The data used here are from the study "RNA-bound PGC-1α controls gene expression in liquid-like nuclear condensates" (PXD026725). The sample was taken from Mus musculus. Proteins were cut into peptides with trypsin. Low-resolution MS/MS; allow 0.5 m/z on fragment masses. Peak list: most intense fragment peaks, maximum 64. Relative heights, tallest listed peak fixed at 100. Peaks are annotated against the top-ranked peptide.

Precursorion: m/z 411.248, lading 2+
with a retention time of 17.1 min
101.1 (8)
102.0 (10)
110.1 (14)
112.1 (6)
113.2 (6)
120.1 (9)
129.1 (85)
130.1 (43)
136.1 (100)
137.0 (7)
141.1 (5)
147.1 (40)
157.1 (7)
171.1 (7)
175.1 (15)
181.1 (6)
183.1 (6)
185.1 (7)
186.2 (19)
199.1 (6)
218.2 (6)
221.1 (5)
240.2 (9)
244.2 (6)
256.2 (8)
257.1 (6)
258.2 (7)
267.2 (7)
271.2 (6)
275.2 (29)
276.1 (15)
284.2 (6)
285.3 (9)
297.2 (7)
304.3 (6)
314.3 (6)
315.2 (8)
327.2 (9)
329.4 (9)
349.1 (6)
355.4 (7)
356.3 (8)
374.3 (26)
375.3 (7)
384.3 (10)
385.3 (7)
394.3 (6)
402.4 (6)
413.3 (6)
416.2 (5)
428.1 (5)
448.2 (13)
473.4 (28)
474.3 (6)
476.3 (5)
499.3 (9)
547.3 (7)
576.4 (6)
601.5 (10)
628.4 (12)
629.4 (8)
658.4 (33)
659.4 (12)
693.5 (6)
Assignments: 147.1 y1, 218.2 y2, 275.2 y3, 374.3 y4, 473.4 y5, 601.5 y6, 658.4 y7, 221.1 b2, 349.1 b3, 448.2 b4, 547.3 b5, 129.1 y1-H2O, 258.2 y3-NH3, 576.4 a6, 375.3 y4 M+1, 474.3 y5 M+1, 659.4 y7 M+1
Candidate sequences:
- YGKVVGAK, secure
PTMs: none
Elemental formula: C38H64N10O10
Intensity explained: 40%
Bonds covered: 7 of 7
Protein's organism: Mus musculus
Precursor neutral mass: 820.481 Da
Order not fixed by the main ion series: none